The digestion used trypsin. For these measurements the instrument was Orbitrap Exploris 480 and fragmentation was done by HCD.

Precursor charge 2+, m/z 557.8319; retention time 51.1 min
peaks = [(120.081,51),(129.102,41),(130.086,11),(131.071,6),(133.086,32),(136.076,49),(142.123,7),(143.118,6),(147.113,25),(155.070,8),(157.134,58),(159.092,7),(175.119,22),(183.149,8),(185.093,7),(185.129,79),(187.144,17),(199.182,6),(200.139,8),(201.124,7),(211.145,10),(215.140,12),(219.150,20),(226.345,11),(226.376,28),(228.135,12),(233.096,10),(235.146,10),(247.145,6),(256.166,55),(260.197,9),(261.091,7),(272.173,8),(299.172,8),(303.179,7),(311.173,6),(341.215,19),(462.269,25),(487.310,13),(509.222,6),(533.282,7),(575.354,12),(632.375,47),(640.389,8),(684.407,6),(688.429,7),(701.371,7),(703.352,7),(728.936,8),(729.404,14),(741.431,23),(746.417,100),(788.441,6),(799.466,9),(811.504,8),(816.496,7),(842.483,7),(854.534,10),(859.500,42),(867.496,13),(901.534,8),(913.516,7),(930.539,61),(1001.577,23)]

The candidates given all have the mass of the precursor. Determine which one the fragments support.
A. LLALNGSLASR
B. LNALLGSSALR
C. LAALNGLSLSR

C, which is LAALNGLSLSR. The b and y ion matches total 2 for A, 5 for B and 10 for C.

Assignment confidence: very high, 99%
Marked peaks:
m/z 157.134: a2
m/z 175.119: y1
m/z 185.129: b2
m/z 200.139: internal LN-CO
m/z 201.124: internal LS
m/z 228.135: internal LN
m/z 256.166: b3
m/z 299.172: internal ALN
m/z 462.269: y4
m/z 575.354: y5
m/z 632.375: y6
m/z 746.417: y7
m/z 842.483: y8-NH3
m/z 859.500: y8
m/z 913.516: y9-NH3
m/z 930.539: y9
m/z 1001.577: y10